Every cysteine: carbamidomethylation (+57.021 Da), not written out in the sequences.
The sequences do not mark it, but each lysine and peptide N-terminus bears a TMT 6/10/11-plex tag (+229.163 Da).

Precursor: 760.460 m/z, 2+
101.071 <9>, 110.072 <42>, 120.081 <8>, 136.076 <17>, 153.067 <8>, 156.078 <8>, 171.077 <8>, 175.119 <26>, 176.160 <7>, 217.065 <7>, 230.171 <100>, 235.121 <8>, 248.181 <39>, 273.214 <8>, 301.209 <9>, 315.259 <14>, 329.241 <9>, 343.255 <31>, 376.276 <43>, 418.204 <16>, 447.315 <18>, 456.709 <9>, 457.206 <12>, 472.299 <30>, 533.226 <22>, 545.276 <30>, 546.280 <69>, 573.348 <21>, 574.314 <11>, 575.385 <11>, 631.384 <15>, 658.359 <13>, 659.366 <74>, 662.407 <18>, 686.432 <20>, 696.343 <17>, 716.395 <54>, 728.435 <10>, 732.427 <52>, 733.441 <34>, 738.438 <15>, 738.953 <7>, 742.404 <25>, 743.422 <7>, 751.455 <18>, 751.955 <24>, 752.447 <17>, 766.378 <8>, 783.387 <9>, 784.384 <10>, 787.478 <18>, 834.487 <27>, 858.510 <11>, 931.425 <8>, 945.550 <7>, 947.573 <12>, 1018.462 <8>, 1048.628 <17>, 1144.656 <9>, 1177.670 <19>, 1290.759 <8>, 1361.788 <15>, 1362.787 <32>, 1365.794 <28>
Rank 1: LETLTASQAK
Probability: 99%
Next best: none found
Modifications: only the fixed ones | Chemical formula: C61[13C]8H120N14[15N]2O21 | Monoisotopic mass: 1518.9023 Da | Bond coverage: 9 of 9 | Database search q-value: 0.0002 | Precursor neutral mass: 1518.905 Da | Order not fixed by the main ion series: none
Peaks accounted for: 101.071: immonium Q, 230.171: tag ion, 315.259: a1, 343.255: b1, 376.276: y1, 447.315: y2, 472.299: b2, 573.348: b3, 662.407: y4, 686.432: b4, 733.441: y5, 751.455: precursor-H2O²⁺, 751.955: precursor-NH3²⁺, 787.478: b5, 834.487: y6, 858.510: b6, 945.550: b7, 947.573: y7, 1048.628: y8, 1144.656: b9, 1177.670: y9

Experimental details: The analysed material came from Rattus norvegicus. Sample details: material: adenohypophysis; multiplexed conditions: negative control and GnRH (gonadorelin) treated. The protease used was trypsin. Fragmentation: HCD; instrument: Q Exactive HF.